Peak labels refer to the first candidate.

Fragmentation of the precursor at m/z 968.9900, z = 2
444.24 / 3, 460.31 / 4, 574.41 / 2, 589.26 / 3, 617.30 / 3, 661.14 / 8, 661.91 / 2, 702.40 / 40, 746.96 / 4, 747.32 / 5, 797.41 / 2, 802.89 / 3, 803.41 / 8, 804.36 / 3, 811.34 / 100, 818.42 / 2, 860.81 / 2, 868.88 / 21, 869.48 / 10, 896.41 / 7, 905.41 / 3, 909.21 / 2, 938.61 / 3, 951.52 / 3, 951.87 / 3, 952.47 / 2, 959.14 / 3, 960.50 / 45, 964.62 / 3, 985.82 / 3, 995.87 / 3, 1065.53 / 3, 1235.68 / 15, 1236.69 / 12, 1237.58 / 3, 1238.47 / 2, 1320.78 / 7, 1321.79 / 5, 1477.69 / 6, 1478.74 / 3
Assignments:
460.31 y4
702.40 y6
964.62 y8
1065.53 y9
1320.78 y11
661.14 y11++
746.96 y13++
811.34 y14++
868.88 y15++
617.30 b6
1235.68 b11
1477.69 b13
803.41 b14++
1236.69 b11 isotope
1321.79 y11 isotope
1478.74 b13 isotope
First choice: SLDEGDRVTFDIEQGQK
Confidence in the match: 99%
Runners-up: -
Mods: none
Formula: C81H129N23O32
Calculated monoisotopic mass: 1935.9174 Da
Mass error: +24.8 ppm
Matched intensity: 67%
Cleavages seen: 9 of 16
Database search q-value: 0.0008
Protein's organism: Desulfococcus multivorans

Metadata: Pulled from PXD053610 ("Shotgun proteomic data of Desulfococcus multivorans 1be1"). Sampled organism(s): Desulfococcus multivorans DSM 2059. Proteins were proteolysed with trypsin. The instrument in this experiment was Bruker Daltonics amaZon series. Low-resolution MS/MS; allow 0.5 m/z on fragment masses.